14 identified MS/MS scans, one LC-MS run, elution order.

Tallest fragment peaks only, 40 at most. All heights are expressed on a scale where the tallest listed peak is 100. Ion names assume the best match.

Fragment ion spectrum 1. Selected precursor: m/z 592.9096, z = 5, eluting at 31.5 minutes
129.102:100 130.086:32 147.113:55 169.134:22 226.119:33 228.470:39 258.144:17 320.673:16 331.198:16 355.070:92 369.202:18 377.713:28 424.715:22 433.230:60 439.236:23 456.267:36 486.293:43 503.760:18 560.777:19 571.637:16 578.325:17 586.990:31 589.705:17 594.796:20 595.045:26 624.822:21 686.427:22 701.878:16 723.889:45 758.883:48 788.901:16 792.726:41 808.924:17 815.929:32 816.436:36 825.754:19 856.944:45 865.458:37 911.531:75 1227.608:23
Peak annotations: 147.113 is y1 +K, 486.293 is y4 +PLE, 758.883 is y13^2, 856.944 is y15^2 +PV, 571.637 is y15^3, 439.236 is b7^2, 503.760 is b8^2 +E, 560.777 is b9^2 +N, 624.822 is b10^2 +K, 792.726 is b20^3, 825.754 is b21^3 +V, 129.102 is y1-H2O, 130.086 is y1-NH3, 258.144 is y2-H2O
Assignment: HIRLENNENKPVTNSRDTQEVPLEK
P(correct): 90%

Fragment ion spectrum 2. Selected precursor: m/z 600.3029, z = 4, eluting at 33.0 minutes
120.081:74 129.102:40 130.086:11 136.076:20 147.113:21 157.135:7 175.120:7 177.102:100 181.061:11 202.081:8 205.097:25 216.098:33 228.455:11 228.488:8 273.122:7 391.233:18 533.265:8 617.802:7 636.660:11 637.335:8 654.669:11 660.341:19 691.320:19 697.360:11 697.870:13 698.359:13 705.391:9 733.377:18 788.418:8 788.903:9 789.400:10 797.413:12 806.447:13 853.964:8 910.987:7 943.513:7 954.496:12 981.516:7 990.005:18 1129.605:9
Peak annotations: 147.113 is y1 +K, 391.233 is y3 +PF, 705.391 is y6 +GEK, 806.447 is y7 +T, 943.513 is y8 +H, 1129.605 is y10 +SV, 697.870 is y12^2 +HQ, 733.377 is y13^2 +A, 797.413 is y14^2 +Q, 853.964 is y15^2 +L, 910.987 is y16^2 +N, 954.496 is y17^2 +S, 636.660 is y17^3, 990.005 is y18^2 +A, 660.341 is y18^3, 205.097 is b2 +GF, 129.102 is y1-H2O, 130.086 is y1-NH3, 788.418 is y7-H2O, 789.400 is y7-NH3, 788.903 is y14-NH3^2, 177.102 is a2, 202.081 is internal SN, 216.098 is internal SQ, 273.122 is internal ASN, 120.081 is imm. F
Assignment: GFSQASNLQAHQSVHTGEKPFK
P(correct): 99%

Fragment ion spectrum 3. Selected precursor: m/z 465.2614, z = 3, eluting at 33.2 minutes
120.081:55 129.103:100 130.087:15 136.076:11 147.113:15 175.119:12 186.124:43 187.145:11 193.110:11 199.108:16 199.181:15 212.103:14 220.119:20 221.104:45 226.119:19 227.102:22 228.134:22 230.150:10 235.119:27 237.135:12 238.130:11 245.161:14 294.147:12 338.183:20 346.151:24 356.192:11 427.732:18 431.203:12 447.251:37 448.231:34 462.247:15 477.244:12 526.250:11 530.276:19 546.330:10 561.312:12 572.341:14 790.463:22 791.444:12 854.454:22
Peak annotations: 147.113 is y1 +K, 447.251 is y4 +DGK, 546.330 is y5 +V, 338.183 is y6^2 +E, 561.312 is y10^2, 186.124 is b2 +KG, 237.135 is b5^2 +SIS, 572.341 is b6 +V, 129.103 is y1-H2O, 130.087 is y1-NH3, 228.134 is b5-H2O^2, 245.161 is a3, 120.081 is imm. F
Assignment: KGSISVFEVDGKK
P(correct): 99%

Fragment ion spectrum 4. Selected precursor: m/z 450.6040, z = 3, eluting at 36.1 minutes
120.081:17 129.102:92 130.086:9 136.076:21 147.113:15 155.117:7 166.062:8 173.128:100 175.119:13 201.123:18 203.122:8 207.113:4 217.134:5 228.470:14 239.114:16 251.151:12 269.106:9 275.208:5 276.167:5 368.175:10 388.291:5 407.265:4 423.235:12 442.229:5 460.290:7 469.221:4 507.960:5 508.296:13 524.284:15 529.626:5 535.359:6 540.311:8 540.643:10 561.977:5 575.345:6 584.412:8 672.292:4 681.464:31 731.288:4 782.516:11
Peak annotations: 147.113 is y1 +K, 275.208 is y2 +K, 388.291 is y3 +L, 584.412 is y5 +PV, 681.464 is y6 +P, 782.516 is y7 +T, 460.290 is y8^2 +H, 575.345 is y10^2 +VM, 201.123 is b2 +SL, 129.102 is y1-H2O, 130.086 is y1-NH3, 173.128 is a2, 368.175 is internal VMH, 407.265 is internal PPVL, 469.221 is internal VMHT, 535.359 is internal PPVLK
Assignment: SLVMHTPPVLKK
P(correct): 99%

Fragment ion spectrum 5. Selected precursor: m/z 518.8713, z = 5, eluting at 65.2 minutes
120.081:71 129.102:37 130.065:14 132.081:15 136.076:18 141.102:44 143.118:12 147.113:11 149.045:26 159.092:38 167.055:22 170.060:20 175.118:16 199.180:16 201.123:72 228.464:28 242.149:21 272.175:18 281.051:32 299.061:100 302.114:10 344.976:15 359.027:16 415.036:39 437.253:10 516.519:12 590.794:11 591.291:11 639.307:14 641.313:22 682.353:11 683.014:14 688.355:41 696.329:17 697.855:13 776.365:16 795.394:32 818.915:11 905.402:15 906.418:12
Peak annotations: 175.118 is y1 +R, 437.253 is y3 +YV, 639.307 is y5 +SD, 776.365 is y6 +H, 905.402 is y7 +E, 590.794 is y9^2 +FK, 641.313 is y10^2 +T, 697.855 is y11^2 +L, 818.915 is y13^2 +EI, 688.355 is y17^3, 272.175 is a2, 120.081 is imm. F, 136.076 is imm. Y, 159.092 is imm. W, 591.291 is y9^2 13C
Assignment: LWDIPNSKEILTFKEHSDYVR
P(correct): 99%

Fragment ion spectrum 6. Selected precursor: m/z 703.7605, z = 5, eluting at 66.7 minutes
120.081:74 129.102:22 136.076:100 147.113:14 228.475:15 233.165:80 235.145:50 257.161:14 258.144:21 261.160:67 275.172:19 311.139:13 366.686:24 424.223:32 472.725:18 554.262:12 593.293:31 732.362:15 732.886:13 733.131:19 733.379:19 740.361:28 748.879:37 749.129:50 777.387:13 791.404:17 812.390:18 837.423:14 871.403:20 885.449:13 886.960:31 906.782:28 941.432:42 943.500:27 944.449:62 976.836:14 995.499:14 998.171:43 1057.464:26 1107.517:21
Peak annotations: 147.113 is y1 +K, 275.172 is y2 +Q, 732.362 is y6, 366.686 is y6^2, 944.449 is y8 +PD, 472.725 is y8^2, 1107.517 is y9 +Y, 554.262 is y9^2, 995.499 is y17^2, 998.171 is y25^3, 261.160 is b2 +LF, 424.223 is b3 +Y, 129.102 is y1-H2O, 257.161 is y2-H2O, 258.144 is y2-NH3, 233.165 is a2, 311.139 is internal FY, 120.081 is imm. F, 136.076 is imm. Y
Assignment: LFYVPQRPYM(ox)TLGTLRDQVIYPDGREDQK
P(correct): 90%

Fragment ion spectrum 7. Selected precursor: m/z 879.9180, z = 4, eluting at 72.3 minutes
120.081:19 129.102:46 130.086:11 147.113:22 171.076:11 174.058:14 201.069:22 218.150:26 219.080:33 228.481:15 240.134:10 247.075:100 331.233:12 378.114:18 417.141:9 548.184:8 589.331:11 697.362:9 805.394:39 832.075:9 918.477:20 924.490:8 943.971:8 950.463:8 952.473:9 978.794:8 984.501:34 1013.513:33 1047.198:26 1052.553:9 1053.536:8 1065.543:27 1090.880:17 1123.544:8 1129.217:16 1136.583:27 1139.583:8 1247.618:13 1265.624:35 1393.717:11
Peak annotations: 147.113 is y1 +K, 218.150 is y2 +A, 331.233 is y3 +I, 805.394 is y7, 918.477 is y8 +I, 1065.543 is y9 +F, 1136.583 is y10 +A, 1265.624 is y11 +E, 1393.717 is y12 +K, 697.362 is y12^2, 950.463 is y16^2, 984.501 is y25^3, 1013.513 is y26^3 +S, 1047.198 is y27^3 +T, 1090.880 is y28^3 +M, 1129.217 is y29^3 +D, 247.075 is b2 +MD, 378.114 is b3 +M, 129.102 is y1-H2O, 130.086 is y1-NH3, 1247.618 is y11-H2O, 548.184 is b5-H2O, 219.080 is a2, 120.081 is imm. F
Assignment: MDMTSPEQSRNVLQFTEEKEAFISEEEIAK
P(correct): 99%

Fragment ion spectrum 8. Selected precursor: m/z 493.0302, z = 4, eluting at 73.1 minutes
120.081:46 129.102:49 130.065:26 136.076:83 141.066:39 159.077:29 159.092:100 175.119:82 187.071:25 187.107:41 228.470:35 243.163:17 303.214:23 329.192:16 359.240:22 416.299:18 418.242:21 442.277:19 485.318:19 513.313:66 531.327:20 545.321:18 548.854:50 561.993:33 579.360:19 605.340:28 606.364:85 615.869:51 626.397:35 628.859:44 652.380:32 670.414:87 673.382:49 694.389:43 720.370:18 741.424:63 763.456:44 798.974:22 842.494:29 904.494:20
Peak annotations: 175.119 is y1 +R, 548.854 is y9^2, 606.364 is y10^2 +D, 670.414 is y11^2 +K, 763.456 is y12^2 +W, 798.974 is y13^2 +A, 842.494 is y14^2 +S, 561.993 is y14^3, 187.071 is b2 +AD, 159.077 is a2, 187.107 is internal VS, 120.081 is imm. F, 159.092 is imm. W
Assignment: ADVSAWKDLFVPRPVLR
P(correct): 99%

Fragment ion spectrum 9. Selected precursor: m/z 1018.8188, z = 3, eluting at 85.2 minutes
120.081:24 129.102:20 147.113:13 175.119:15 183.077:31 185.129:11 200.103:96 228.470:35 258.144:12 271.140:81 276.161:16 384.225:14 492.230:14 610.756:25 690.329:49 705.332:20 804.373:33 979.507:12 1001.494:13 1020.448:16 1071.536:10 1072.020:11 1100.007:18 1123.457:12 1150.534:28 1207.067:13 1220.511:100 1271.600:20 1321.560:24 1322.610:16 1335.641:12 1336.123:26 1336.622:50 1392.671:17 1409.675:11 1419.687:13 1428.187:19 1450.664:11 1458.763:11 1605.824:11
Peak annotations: 147.113 is y1 +K, 492.230 is y4 +TDE, 690.329 is y6 +PT, 804.373 is y7 +N, 1020.448 is y9 +TD, 1123.457 is y10 +C, 1220.511 is y11 +P, 610.756 is y11^2, 1321.560 is y12 +T, 1100.007 is y19^2, 1150.534 is y20^2 +T, 1207.067 is y21^2 +L, 1271.600 is y22^2 +E, 1336.123 is y23^2 +E, 1392.671 is y24^2 +L, 1428.187 is y25^2 +A, 200.103 is b2 +AQ, 271.140 is b3 +A, 384.225 is b4 +L, 1458.763 is b13, 1605.824 is b14 +F, 129.102 is y1-H2O, 258.144 is y2-H2O, 183.077 is b2-NH3, 185.129 is internal AL, 120.081 is imm. F, 1336.622 is y23^2 13C
Assignment: AQALEELTGFRELFQTPCTDNPTTDEK
P(correct): 99%

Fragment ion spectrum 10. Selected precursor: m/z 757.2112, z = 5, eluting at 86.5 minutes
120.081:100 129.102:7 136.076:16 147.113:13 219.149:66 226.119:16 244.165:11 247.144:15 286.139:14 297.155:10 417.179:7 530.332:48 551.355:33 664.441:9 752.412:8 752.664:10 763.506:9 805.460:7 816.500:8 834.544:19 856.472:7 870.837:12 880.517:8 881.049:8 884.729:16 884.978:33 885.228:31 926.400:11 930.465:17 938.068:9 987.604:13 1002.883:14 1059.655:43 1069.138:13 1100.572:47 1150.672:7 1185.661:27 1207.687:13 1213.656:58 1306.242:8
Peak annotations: 147.113 is y1 +K, 938.068 is y17^2, 987.604 is y18^2 +V, 1069.138 is y19^2 +Y, 1150.672 is y20^2 +Y, 1207.687 is y21^2 +N, 805.460 is y21^3, 870.837 is y23^3 +PV, 1002.883 is y27^3, 247.144 is b2 +FV, 129.102 is y1-H2O, 219.149 is a2, 286.139 is internal DGL, 417.179 is internal DGLM, 120.081 is imm. F, 136.076 is imm. Y
Assignment: FVDGLMIHSGDPVNYYVDTAVRHVLLRQGVLGIK
P(correct): 90%
Looks chimeric with: RPLEATFDLGIPQAVLPPLPK [z=3] - 244.165 is y2, 551.355 is y5, 664.441 is y6, 763.506 is y7, 834.544 is y8, 930.465 is b8, 1059.655 is y10, 1100.572 is b10, 1213.656 is b11

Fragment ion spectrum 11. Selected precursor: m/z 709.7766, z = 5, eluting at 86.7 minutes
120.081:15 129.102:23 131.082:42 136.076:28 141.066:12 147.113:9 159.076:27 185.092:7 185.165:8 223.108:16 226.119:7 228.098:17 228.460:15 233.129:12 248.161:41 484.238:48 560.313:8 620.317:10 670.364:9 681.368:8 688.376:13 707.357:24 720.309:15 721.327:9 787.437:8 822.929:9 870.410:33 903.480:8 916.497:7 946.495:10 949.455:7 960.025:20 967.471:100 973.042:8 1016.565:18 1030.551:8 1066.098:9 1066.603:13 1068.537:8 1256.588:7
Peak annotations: 147.113 is y1 +K, 248.161 is y2 +T, 620.317 is y5 +EKD, 707.357 is y6 +S, 870.410 is y7 +Y, 967.471 is y8 +P, 484.238 is y8^2, 1068.537 is y9 +T, 1256.588 is y11 +ST, 159.076 is b2 +GT, 721.327 is b7, 129.102 is y1-H2O, 949.455 is y8-H2O, 141.066 is b2-H2O, 228.098 is b3-H2O, 1030.551 is b19-NH3^2, 131.082 is a2, 185.092 is internal SP, 136.076 is imm. Y
Assignment: GTSYQSPHGIPIDLLDRLLIVSTTPYSEKDTK
P(correct): 90%

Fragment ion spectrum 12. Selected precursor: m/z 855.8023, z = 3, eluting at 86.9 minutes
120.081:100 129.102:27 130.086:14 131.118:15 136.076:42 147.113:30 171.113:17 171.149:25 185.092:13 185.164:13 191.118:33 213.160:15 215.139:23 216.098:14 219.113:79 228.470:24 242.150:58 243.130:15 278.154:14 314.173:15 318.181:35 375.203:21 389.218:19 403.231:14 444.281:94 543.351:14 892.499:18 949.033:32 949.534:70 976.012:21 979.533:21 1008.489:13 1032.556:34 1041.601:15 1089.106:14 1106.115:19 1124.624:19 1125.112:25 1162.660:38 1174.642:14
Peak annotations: 147.113 is y1 +K, 444.281 is y4 +PSL, 543.351 is y5 +V, 976.012 is y18^2, 1032.556 is y19^2 +L, 1124.624 is y21^2 +AL, 219.113 is b2 +FA, 318.181 is b3 +V, 389.218 is b4 +A, 129.102 is y1-H2O, 130.086 is y1-NH3, 191.118 is a2, 171.113 is internal AV, 185.092 is internal PS, 185.164 is internal IV-CO, 213.160 is internal IV, 215.139 is internal TI, 242.150 is internal AVA, 120.081 is imm. F, 136.076 is imm. Y
Assignment: FAVALLDDSVRVYNASSTIVPSLK
P(correct): 90%

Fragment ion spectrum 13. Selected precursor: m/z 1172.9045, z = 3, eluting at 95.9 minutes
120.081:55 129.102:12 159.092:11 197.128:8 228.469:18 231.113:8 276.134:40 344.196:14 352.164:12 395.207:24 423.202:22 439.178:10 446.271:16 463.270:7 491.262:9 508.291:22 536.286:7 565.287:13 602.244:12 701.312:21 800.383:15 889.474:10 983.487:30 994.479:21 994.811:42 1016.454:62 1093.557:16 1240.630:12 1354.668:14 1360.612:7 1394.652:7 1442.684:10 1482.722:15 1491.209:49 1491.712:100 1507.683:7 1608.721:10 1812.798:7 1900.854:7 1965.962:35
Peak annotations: 446.271 is y4, 889.474 is y8, 1093.557 is y10 +GF, 1240.630 is y11 +F, 1354.668 is y12 +N, 1965.962 is y17, 983.487 is y17^2, 1442.684 is y25^2, 1491.209 is y26^2 +P, 276.134 is b3 +AGF, 423.202 is b4 +F, 536.286 is b5 +L, 395.207 is a4, 508.291 is a5, 352.164 is internal GFF, 439.178 is internal PPDE, 602.244 is internal PPDEY, 701.312 is internal PPDEYV, 120.081 is imm. F, 1491.712 is y26^2 13C
Assignment: AGFFLPPDEYVVTDPEQEKNFGFSLQDALSR
P(correct): 90%

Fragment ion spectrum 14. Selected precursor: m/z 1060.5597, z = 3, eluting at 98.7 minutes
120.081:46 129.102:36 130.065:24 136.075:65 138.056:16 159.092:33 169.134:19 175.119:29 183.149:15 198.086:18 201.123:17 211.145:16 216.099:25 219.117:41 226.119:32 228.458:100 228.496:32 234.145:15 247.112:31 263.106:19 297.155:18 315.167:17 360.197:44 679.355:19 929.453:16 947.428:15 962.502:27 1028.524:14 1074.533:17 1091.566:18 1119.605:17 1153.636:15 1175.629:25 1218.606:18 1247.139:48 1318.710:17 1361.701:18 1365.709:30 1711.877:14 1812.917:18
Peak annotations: 234.145 is y2 +SK, 1153.636 is y10, 1365.709 is y12 +PD, 1711.877 is y16, 1812.917 is y17 +T, 1247.139 is y24^2, 247.112 is b2 +M(ox)V, 360.197 is b3 +L, 129.102 is y1-H2O, 219.117 is a2, 297.155 is internal NTV-H2O, 315.167 is internal NTV, 120.081 is imm. F
Assignment: M(ox)VLVDLPGVINTVTSGMAPDTKETIFSISK
P(correct): 90%

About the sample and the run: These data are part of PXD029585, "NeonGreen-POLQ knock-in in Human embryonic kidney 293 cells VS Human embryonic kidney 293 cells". The sample material stems from Homo sapiens. Experimental condition: strain: HEK-293T; material: nuclear extract; extract: mNeonGreen-Trap immunoprecipitation. Enzyme: trypsin. The spectra come from Orbitrap Exploris 480, and fragmentation was by HCD.